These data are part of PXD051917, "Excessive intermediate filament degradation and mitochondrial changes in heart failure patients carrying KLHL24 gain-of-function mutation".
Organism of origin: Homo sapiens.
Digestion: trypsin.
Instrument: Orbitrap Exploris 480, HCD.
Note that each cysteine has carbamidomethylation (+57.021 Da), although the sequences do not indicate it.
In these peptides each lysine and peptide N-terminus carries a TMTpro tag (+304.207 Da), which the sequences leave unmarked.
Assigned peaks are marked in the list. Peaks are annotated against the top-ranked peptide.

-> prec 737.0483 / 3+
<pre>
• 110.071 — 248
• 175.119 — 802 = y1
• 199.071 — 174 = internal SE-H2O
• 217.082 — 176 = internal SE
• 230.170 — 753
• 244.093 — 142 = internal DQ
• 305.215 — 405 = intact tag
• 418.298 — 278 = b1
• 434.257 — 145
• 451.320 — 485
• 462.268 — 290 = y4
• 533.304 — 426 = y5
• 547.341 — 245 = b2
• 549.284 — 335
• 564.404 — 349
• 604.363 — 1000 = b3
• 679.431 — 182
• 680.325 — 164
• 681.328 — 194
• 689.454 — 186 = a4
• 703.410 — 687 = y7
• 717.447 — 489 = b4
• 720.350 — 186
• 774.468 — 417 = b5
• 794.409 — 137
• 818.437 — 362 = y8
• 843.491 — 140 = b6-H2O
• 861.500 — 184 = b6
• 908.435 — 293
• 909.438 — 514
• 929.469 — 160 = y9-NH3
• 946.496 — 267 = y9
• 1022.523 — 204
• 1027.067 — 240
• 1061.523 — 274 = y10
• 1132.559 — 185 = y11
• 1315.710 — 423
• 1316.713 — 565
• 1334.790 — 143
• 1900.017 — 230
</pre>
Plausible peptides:
1. LEGLGSSEADQDGLASTVR 99%
Molecular formula: C85[13C]7H154N24[15N]2O36
Share of listed intensity explained: 56%
Cleavages seen: 14 of 18
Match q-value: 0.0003
From protein: Cytoskeleton-associated protein 4 (CKAP4, Q07065)
Observed mass: 2208.123 Da
Residues the ladder does not order: S7-E8, G13-L14, S16-V18